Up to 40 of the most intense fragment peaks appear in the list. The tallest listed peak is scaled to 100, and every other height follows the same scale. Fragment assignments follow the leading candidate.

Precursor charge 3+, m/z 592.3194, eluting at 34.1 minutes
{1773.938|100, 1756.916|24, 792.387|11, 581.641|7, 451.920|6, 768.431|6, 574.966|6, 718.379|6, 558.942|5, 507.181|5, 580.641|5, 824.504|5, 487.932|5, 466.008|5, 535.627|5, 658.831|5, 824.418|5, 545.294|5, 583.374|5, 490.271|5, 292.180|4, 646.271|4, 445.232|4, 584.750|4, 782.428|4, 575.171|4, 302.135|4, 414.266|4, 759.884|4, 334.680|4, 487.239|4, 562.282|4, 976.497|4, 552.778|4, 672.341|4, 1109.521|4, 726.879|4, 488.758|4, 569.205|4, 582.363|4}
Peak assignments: b6-H2O 2+ at 334.680, y4 at 414.266, y10 2+ at 488.758, y11 2+ at 545.294, b10-H2O 2+ at 552.778, y6 at 582.363, b13-H2O 2+ at 672.341, y14-NH3 2+ at 718.379, y14 2+ at 726.879, b7-NH3 at 782.428, y8 at 792.387, y10 at 976.497
Candidates:
#1 KGHYSLLAIDAPAPAVK plus an aluminium ion in place of three protons (+23.958 Da), site not determined, 0.40
Observed mass: 1773.936 Da

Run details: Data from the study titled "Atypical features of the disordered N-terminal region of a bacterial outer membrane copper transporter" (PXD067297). Sample source (organism): Caulobacter vibrioides NA1000. The sample: strain: NA1000; medium: PYE. Protease: trypsin. Spectra from timsTOF Pro.